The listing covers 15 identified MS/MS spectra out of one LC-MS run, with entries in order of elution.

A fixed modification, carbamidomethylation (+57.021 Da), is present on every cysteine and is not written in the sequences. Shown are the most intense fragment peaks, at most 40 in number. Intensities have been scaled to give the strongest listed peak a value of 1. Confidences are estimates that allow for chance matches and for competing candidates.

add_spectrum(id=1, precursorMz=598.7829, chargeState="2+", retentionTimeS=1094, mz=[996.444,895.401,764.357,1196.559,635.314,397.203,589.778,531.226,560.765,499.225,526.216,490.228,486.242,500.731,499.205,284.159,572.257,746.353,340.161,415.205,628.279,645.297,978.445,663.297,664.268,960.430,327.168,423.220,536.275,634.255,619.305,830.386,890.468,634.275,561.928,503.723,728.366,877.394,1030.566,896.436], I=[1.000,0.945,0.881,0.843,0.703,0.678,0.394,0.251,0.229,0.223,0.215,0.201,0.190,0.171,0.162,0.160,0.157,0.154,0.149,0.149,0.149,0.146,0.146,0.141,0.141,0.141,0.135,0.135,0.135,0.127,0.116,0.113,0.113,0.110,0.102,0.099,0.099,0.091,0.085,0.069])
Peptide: SLTMETHYSK [confident]
Peak labels:
- 397.20: y3 +YSK
- 635.31: y5 +TH
- 764.36: y6 +E
- 895.40: y7 +M
- 996.44: y8 +T
- 663.30: b6
- 746.35: y6-H2O
- 877.39: y7-H2O
- 978.45: y8-H2O
- 284.16: b3-H2O
- 415.21: b4-H2O
- 645.30: b6-H2O
- 589.78: precursor-H2O 2+
- 1196.56: precursor

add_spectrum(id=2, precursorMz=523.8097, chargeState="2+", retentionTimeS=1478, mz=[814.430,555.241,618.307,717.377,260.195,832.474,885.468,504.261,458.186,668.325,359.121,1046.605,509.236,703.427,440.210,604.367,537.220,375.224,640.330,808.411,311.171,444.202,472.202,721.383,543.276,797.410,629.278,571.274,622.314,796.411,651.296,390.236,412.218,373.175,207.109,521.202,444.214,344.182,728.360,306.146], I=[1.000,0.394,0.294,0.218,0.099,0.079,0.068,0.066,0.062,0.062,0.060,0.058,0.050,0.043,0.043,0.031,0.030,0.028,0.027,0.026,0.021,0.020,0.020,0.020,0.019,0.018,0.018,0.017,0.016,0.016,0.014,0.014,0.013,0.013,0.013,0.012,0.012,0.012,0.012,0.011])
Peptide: TIEVTIKDK [probable]
Peak labels:
- 390.24: y3 +KDK
- 604.37: y5 +TI
- 703.43: y6 +V
- 832.47: y7 +E
- 344.18: b3 +TIE
- 1046.61: precursor
Likely also present: YAPVNEDIK (2+, m/z 524.77): y2 260.20, y3 375.22, y5 618.31, y6 717.38, y7 814.43, y8 885.47

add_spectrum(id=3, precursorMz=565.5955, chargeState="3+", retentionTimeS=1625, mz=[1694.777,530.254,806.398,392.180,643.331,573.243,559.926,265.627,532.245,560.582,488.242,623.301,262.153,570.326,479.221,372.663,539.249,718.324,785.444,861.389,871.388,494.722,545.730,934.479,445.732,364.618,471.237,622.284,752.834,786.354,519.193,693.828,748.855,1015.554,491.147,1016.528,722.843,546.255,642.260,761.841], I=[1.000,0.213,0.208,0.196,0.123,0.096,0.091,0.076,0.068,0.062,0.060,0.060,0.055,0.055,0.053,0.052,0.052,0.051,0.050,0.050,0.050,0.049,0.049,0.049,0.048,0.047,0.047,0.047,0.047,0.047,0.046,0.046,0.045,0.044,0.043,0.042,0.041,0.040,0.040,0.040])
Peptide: HNGTYSTQYLHMSR [probable]
Peak labels:
- 262.15: y2 +SR
- 530.25: y4 +HM
- 265.63: y4 2+
- 643.33: y5 +L
- 806.40: y6 +Y
- 693.83: y11 2+
- 573.24: b5
- 642.26: b6-H2O
- 559.93: precursor-NH3 3+
- 1694.78: precursor

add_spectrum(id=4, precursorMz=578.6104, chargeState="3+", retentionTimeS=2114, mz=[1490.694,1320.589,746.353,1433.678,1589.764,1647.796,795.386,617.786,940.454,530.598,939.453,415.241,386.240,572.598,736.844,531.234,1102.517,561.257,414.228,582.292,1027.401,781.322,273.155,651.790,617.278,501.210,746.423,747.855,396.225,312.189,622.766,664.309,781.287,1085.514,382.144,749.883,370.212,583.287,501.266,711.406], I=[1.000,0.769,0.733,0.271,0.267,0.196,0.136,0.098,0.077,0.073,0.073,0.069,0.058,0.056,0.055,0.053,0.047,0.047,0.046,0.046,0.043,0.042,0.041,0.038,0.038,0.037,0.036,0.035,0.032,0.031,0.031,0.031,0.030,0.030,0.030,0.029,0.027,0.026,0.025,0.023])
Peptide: SGVGISMYNDKNGYTK [confident]
Peak labels:
- 582.29: y5
- 939.45: y8 +NDK
- 1102.52: y9 +Y
- 617.28: y10 2+ +M
- 1320.59: y11 +S
- 1433.68: y12 +I
- 1490.69: y13 +G
- 1589.76: y14 +V
- 501.27: b6
- 651.79: y11-H2O 2+
- 736.84: y13-H2O 2+
- 396.23: b5-H2O
- 382.14: internal SMY
- 940.45: y8 iso1

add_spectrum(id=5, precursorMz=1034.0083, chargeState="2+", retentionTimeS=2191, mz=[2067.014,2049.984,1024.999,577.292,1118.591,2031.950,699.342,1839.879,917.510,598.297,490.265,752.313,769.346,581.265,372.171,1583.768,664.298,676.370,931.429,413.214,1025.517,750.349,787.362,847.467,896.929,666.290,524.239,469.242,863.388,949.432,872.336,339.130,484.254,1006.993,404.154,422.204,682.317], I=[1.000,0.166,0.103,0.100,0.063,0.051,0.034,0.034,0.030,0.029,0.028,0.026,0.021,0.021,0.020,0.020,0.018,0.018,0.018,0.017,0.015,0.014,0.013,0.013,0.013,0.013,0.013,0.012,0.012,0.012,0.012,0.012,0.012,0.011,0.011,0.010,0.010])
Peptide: INANANTSYSNAGLVSNTAGK [confident]
Peak labels:
- 490.27: y5
- 577.29: y6 +S
- 676.37: y7 +V
- 917.51: y10 +AGL
- 1118.59: y12 +SN
- 1583.77: y16
- 1839.88: y19 +ANA
- 413.21: b4
- 484.25: b5 +A
- 598.30: b6 +N
- 699.34: b7 +T
- 949.43: b9 +SY
- 581.27: b6-NH3
- 682.32: b7-NH3
- 769.35: b8-NH3
- 931.43: b9-H2O
- 1025.00: precursor-H2O 2+
- 2067.01: precursor

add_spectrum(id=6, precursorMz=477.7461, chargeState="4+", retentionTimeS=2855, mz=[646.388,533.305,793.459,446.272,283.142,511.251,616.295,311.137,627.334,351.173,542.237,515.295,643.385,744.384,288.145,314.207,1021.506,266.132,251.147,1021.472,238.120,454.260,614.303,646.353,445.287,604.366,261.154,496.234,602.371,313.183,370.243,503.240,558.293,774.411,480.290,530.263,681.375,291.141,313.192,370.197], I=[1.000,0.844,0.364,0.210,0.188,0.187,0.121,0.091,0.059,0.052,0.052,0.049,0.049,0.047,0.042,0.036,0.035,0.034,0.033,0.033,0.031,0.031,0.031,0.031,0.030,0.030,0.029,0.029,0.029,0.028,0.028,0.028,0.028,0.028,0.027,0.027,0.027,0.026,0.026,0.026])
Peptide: LHVNYFLYNKPENEK [probable]
Peak labels:
- 616.30: y5
- 744.38: y6 +K
- 1021.51: y8 +YN
- 511.25: y8 2+
- 251.15: b2 +LH
- 627.33: b5 +VNY

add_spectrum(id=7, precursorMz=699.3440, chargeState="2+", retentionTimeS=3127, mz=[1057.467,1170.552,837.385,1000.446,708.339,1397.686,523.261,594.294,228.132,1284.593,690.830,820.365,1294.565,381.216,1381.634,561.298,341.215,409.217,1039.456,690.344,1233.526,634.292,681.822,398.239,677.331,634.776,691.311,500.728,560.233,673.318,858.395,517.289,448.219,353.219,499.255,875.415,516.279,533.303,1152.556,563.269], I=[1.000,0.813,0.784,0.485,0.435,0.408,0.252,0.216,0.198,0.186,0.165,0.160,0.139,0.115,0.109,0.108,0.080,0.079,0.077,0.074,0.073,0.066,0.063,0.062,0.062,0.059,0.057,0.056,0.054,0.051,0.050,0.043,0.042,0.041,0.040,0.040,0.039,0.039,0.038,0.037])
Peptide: LNLGYENANSFR [confident]
Peak labels:
- 409.22: y3 +SFR
- 523.26: y4 +N
- 594.29: y5 +A
- 708.34: y6 +N
- 837.39: y7 +E
- 1000.45: y8 +Y
- 500.73: y8 2+
- 1057.47: y9 +G
- 1170.55: y10 +L
- 1284.59: y11 +N
- 228.13: b2 +LN
- 341.22: b3 +L
- 398.24: b4 +G
- 561.30: b5 +Y
- 690.34: b6 +E
- 875.42: b8 +NA
- 691.31: y6-NH3
- 820.37: y7-NH3
- 1039.46: y9-H2O
- 634.29: y11-NH3 2+
- 381.22: b4-NH3
- 673.32: b6-NH3
- 858.40: b8-NH3
- 533.30: a5
- 690.83: precursor-NH3 2+
- 1397.69: precursor
- 448.22: internal NLGY

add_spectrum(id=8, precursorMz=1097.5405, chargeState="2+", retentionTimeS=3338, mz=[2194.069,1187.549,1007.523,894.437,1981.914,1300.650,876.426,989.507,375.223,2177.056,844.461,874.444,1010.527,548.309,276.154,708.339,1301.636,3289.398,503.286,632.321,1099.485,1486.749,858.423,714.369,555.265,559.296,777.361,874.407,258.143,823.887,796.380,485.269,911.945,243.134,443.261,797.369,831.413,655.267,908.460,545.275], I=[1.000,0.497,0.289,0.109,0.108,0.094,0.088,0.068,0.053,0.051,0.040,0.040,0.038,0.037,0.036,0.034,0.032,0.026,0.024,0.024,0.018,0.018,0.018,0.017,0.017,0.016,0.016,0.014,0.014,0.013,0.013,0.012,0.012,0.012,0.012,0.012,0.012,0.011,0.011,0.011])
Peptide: LVYATCSVLPSENQEQVEK [confident]
Peak labels:
- 276.15: y2 +EK
- 375.22: y3 +V
- 503.29: y4 +Q
- 632.32: y5 +E
- 874.44: y7 +NQ
- 1187.55: y10 +PSE
- 1300.65: y11 +L
- 1486.75: y13 +SV
- 823.89: y14 2+ +C
- 874.41: y15 2+ +T
- 1981.91: y17 +YA
- 548.31: b5
- 708.34: b6 +C
- 894.44: b8 +SV
- 1007.52: b9 +L
- 258.14: y2-H2O
- 485.27: y4-H2O
- 777.36: b7-H2O
- 876.43: b8-H2O
- 989.51: b9-H2O
- 2194.07: precursor

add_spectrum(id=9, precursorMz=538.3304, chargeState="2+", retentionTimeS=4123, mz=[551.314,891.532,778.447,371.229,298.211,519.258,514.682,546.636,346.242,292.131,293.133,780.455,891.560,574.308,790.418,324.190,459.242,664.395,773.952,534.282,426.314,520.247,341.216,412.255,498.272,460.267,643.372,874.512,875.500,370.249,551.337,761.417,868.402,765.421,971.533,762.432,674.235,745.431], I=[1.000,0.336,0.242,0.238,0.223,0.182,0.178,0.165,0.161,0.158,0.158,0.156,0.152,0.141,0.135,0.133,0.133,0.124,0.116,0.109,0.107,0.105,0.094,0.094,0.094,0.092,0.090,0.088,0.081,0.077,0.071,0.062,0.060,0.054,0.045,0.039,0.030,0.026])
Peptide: ALLNLYQIK [confident]
Peak labels:
- 551.31: y4
- 664.40: y5 +L
- 778.45: y6 +N
- 891.53: y7 +L
- 298.21: b3 +ALL
- 412.26: b4 +N
- 371.23: y3-NH3
- 534.28: y4-NH3
- 324.19: y5-NH3 2+
- 761.42: y6-NH3
- 874.51: y7-NH3
- 292.13: internal YQ
- 341.22: internal LLN
- 519.26: internal NLYQ

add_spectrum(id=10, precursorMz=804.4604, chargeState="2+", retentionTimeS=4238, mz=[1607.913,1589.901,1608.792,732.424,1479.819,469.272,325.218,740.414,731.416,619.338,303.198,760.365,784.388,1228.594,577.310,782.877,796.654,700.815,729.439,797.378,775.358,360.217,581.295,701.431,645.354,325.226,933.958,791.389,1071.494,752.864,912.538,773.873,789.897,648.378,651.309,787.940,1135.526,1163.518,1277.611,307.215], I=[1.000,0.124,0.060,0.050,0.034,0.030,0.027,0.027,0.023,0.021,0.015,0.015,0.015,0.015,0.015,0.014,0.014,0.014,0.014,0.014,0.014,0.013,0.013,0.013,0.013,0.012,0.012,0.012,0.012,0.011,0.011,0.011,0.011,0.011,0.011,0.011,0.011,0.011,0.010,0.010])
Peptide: KPVGSFLFLGTTGVGK [probable]
Peak labels:
- 303.20: y3 +VGK
- 619.34: y7
- 732.42: y8 +L
- 1479.82: y15
- 740.41: y15 2+
- 325.23: b3 +KPV
- 469.27: b5 +GS
- 729.44: b7 +FL
- 731.42: b15 2+
- 307.22: b3-H2O
- 701.43: a7
- 1607.91: precursor

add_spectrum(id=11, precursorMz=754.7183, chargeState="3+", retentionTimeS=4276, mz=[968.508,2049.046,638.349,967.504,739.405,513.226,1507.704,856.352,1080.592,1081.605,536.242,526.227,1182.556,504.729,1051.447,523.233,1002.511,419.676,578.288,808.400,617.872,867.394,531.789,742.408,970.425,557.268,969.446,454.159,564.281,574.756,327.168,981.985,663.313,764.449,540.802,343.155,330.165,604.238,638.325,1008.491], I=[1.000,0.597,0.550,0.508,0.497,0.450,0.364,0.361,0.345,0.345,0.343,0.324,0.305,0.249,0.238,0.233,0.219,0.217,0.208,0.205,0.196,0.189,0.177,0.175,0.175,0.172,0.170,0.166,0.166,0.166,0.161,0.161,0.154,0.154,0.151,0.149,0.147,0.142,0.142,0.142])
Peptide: NVPDHYNQTIIDLTSYQIK [probable]
Peak labels:
- 638.35: y5
- 739.41: y6 +T
- 967.50: y8 +DL
- 1080.59: y9 +I
- 540.80: y9 2+
- 2049.05: y17
- 1182.56: b10
- 531.79: y9-H2O 2+
- 1051.45: b9-H2O
- 526.23: b9-H2O 2+
- 330.17: internal DLT

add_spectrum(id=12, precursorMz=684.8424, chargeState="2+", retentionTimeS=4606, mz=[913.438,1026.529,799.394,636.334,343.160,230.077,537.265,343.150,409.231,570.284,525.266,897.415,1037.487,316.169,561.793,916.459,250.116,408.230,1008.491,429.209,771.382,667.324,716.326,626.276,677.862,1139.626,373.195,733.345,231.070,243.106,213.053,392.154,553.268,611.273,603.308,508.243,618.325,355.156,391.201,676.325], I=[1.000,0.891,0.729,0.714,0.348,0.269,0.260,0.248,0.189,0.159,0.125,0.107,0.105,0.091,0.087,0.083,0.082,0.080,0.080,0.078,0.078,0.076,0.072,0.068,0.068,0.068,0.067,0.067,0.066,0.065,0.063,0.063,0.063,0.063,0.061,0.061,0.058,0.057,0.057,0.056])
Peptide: DNILNYVENFK [confident]
Peak labels:
- 408.23: y3 +NFK
- 537.27: y4 +E
- 636.33: y5 +V
- 799.39: y6 +Y
- 913.44: y7 +N
- 1026.53: y8 +L
- 1139.63: y9 +I
- 230.08: b2 +DN
- 343.16: b3 +I
- 570.28: b5 +LN
- 733.35: b6 +Y
- 391.20: y3-NH3
- 618.33: y5-H2O
- 561.79: y9-NH3 2+
- 213.05: b2-NH3
- 553.27: b5-NH3
- 716.33: b6-NH3
- 676.33: precursor-NH3 2+

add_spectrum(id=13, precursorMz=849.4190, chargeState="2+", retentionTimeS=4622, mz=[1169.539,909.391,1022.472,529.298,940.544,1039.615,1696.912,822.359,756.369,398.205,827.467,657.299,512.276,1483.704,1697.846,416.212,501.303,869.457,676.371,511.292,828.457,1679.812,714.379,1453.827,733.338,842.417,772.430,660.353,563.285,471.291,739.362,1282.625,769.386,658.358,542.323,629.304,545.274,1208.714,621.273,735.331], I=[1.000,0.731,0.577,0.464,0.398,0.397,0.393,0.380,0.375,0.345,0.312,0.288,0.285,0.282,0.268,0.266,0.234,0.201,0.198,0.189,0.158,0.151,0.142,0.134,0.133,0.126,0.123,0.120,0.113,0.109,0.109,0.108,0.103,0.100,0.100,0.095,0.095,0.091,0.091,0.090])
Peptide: TISNIFLSSNWMER [confident]
Peak labels:
- 621.27: y4
- 735.33: y5 +N
- 822.36: y6 +S
- 909.39: y7 +S
- 1022.47: y8 +L
- 1169.54: y9 +F
- 1282.63: y10 +I
- 1483.70: y12 +SN
- 416.21: b4
- 529.30: b5 +I
- 676.37: b6 +F
- 733.34: y12-H2O 2+
- 398.21: b4-H2O
- 511.29: b5-H2O
- 512.28: b5-NH3
- 658.36: b6-H2O
- 772.43: b7-NH3
- 501.30: a5
Likely also present: AGDWGGLVILGDAPINK (2+, m/z 848.46): y4 471.29, b7 657.30, y7 714.38, b8 756.37, y8 827.47, b9 869.46, y9 940.54, y10 1039.62

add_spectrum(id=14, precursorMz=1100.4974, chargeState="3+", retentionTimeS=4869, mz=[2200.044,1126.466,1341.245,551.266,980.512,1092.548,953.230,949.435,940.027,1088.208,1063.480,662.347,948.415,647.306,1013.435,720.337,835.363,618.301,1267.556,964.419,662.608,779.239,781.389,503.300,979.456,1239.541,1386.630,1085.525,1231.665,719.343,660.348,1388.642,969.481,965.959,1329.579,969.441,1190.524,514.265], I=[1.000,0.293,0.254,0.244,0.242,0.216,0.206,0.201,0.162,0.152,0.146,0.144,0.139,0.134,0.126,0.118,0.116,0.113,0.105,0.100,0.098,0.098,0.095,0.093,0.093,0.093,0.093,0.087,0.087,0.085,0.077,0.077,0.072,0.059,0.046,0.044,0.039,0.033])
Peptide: GFQFAPDSYLQNELESSFIYEDTPDQMK [probable]
Peak labels:
- 618.30: y5
- 719.34: y6 +T
- 1126.47: y9 +YED
- 1239.54: y10 +I
- 1386.63: y11 +F
- 551.27: b5
- 1013.44: b9

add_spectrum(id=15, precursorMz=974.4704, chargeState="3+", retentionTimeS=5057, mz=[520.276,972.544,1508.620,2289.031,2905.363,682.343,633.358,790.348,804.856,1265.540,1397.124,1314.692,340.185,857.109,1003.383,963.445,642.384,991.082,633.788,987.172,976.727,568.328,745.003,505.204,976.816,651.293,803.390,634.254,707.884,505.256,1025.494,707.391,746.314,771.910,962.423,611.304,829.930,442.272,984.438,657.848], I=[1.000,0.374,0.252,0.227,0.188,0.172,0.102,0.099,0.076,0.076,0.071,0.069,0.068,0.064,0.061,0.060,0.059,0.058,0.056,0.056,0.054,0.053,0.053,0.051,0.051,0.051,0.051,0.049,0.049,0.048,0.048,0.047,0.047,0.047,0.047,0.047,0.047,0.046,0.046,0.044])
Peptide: NDQFEEQNFLNEVLDNPELIPEFK [probable]
Peak labels:
- 520.28: y4
- 633.36: y5 +I
- 972.54: y8 +PEL
- 1314.69: y11 +LDN
- 657.85: y11 2+
- 707.39: y12 2+ +V
- 771.91: y13 2+ +E
- 505.20: b4
- 634.25: b5 +E
- 1265.54: b10
- 1508.62: b12 +NE
- 2289.03: b19
- 340.19: internal PEL

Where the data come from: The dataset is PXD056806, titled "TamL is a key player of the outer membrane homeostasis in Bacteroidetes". The origin of the sample is Flavobacterium johnsoniae. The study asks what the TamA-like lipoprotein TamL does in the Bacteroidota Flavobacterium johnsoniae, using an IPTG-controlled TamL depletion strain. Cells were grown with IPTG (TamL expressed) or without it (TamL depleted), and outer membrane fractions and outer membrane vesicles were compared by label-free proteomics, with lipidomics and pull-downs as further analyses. Digestion was done with trypsin. Which instrument? timsTOF Pro.